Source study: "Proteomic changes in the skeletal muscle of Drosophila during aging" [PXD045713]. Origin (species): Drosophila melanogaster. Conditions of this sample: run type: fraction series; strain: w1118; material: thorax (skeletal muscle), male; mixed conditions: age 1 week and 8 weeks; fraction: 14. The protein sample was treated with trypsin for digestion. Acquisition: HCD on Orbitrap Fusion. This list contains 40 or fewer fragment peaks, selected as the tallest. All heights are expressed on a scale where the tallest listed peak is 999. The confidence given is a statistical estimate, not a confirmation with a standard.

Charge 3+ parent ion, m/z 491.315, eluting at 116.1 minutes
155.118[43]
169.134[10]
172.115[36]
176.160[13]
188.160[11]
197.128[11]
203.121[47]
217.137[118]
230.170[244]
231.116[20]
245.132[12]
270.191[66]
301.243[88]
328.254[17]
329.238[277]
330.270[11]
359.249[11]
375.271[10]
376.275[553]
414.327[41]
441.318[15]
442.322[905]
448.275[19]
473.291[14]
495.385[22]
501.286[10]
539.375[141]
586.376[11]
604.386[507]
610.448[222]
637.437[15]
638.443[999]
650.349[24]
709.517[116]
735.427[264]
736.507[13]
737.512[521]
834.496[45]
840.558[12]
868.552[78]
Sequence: [TMT6plex]-VLPVVMLDK[TMT6plex] (99%)
PTMs: a TMT 6/10/11-plex tag on the N-terminus and a TMT 6/10/11-plex tag on K9; Share of listed intensity explained: 94%; Bond coverage: 7 of 8; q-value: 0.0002; Order not shown by the fragments: L7-D8
Labelled peaks: 169.13 is int PV-CO, 197.13 is int PV, 203.12 is int VM-CO, 217.14 is int ML-CO, 230.17 is intact tag, 231.12 is int VM, 245.13 is int ML, 301.24 is a1, 329.24 is b1, 359.25 is y1-NH3, 376.28 is y1, 414.33 is a2, 442.32 is b2, 473.29 is y2-H2O, 539.38 is b3, 586.38 is y3-H2O, 604.39 is y3, 610.45 is a4, 638.44 is b4, 709.52 is a5, 735.43 is y4, 737.51 is b5, 834.50 is y5, 840.56 is a6, 868.55 is b6